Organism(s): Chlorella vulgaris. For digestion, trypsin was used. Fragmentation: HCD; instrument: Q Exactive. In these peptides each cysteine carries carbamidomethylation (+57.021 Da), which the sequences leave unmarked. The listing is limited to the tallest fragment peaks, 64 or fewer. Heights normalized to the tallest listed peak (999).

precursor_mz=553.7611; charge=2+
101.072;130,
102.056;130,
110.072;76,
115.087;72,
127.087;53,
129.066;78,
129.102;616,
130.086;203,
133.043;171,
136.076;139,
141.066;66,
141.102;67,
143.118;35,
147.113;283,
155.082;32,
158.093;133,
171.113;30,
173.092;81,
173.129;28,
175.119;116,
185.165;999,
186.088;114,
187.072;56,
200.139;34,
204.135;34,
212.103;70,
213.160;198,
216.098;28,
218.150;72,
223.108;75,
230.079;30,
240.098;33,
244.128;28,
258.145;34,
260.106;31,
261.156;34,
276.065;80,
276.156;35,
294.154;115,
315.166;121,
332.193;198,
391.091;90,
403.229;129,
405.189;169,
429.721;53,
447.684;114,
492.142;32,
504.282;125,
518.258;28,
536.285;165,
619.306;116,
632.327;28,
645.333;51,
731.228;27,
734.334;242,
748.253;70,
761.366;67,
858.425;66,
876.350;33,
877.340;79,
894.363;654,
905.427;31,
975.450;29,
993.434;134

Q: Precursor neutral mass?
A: First m/z − 1.00728, then × 2: 1105.508 Da.

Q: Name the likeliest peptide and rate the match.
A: IVCDDTANAK (confidence 99%)

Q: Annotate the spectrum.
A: 129.102 = y1-H2O, 130.086 = y1-NH3, 133.043 = imm(C(cam)), 147.113 = y1, 155.082 = internal TA-H2O, 158.093 = internal AN-CO, 173.092 = internal TA, 185.165 = a2, 186.088 = internal AN, 200.139 = y2-H2O, 213.160 = b2, 218.150 = y2, 244.128 = y5-NH3++, 260.106 = internal VC, 276.065 = internal CD, 315.166 = y3-NH3, 332.193 = y3, 391.091 = internal CDD, 403.229 = y4, 447.684 = y8++, 492.142 = internal CDDT, 504.282 = y5, 619.306 = y6, 734.334 = y7, 876.350 = y8-H2O, 877.340 = y8-NH3, 894.363 = y8, 993.434 = y9